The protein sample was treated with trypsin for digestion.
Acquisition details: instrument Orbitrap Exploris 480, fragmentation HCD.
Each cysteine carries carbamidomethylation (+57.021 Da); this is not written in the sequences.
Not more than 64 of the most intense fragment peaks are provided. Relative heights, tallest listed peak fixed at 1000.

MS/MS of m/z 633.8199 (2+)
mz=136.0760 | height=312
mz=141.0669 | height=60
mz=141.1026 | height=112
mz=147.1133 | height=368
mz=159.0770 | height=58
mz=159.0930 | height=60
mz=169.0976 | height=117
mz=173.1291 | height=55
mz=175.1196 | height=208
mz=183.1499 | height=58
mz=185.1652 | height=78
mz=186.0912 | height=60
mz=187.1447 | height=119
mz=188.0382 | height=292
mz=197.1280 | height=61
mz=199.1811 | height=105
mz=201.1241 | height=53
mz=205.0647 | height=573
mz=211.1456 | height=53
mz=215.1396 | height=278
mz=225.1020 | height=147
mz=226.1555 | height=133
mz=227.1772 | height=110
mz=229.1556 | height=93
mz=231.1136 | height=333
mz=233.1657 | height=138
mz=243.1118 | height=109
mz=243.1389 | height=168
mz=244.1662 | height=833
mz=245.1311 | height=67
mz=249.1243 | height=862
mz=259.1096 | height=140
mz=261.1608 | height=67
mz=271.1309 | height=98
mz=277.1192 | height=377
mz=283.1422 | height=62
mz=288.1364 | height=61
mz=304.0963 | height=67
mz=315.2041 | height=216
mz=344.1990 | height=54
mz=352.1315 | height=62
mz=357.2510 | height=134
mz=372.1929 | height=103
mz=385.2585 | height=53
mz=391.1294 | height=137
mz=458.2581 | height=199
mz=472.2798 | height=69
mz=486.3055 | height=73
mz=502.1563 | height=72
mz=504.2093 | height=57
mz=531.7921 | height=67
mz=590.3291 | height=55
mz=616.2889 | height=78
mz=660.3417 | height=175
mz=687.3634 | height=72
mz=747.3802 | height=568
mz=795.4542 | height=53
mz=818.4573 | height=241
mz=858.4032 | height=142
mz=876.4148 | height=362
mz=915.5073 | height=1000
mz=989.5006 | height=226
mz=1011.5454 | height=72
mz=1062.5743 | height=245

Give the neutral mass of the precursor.
Take the m/z, subtract 1.00728, multiply what remains by 2, and you get 1265.625 Da.

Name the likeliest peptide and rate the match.
GM[Oxidation]FPANFTRPI
Probability correct: 99%

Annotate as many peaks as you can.
y2+ +PI 229.1556; y3+ +R 385.2585; y4+ +T 486.3055; y7+ +ANF 818.4573; y8+ +P 915.5073; y8++ 458.2581; y9+ +F 1062.5743; y9++ 531.7921; b2+ +GM[Oxidation] 205.0647; b3+ +F 352.1315; y2-H2O+ 211.1456; b2-CH4SO+ 141.0669; b3-CH4SO+ 288.1364; int PAN 283.1422; int PANFTR 687.3634
Likely co-fragmented peptide: EFLESGMDLPK, charge 2, m/z 633.31; its peaks: y1+ 147.1133; y2+ 244.1662; b2+ 277.1192; y3+ 357.2510; y4+ 472.2798; y6+ 660.3417; y8+ 876.4148; y9+ 989.5006